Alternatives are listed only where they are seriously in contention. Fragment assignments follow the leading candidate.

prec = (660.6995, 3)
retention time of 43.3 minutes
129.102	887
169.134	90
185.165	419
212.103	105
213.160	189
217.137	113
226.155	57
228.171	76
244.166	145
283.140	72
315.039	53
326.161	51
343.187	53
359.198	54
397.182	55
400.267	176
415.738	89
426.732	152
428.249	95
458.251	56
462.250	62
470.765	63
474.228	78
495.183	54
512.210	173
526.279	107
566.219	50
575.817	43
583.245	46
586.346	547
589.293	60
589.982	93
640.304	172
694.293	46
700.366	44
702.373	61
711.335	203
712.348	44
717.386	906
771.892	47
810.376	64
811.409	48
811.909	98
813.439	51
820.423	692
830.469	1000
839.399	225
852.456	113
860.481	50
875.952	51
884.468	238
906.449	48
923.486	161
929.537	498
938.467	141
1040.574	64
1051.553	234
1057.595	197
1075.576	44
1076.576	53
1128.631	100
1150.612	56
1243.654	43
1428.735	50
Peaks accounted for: 129.10 is y1-H2O, 185.17 is a2, 212.10 is int PN, 213.16 is b2, 226.16 is y2-H2O, 228.17 is int VK, 244.17 is y2, 283.14 is int PNA, 343.19 is int WR, 359.20 is y5^2, 397.18 is int PNAN, 400.27 is y3, 415.74 is y6^2, 426.73 is b8^2, 462.25 is b9^2, 474.23 is int MWR, 512.21 is int PNAND, 526.28 is b10^2, 575.82 is b11^2, 583.25 is int PNANDA, 586.35 is y4, 589.98 is y15^3, 700.37 is y5-NH3, 717.39 is y5, 771.89 is y13^2, 811.41 is y14-H2O^2, 811.91 is y14-NH3^2, 813.44 is y6-NH3, 820.42 is y14^2, 830.47 is y6, 852.46 is b8, 875.95 is y15-NH3^2, 884.47 is y15^2, 923.49 is b9, 929.54 is y7, 1040.57 is y8-NH3, 1051.55 is b10, 1057.60 is y8, 1128.63 is y9, 1150.61 is b11, 1243.65 is y10, 1428.74 is y12
Proposed peptide: LVKPNANDAQVLMWRPK
Confidence: near certain
Close rivals: none
Modified residues: none; Molecular formula: C89H146N26O23S; Calculated mass: 1979.0775 Da; Explained intensity: 82%; Neutral mass: 1979.077 Da

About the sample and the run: Sampled organism(s): Homo sapiens. The data were collected using HCD fragmentation.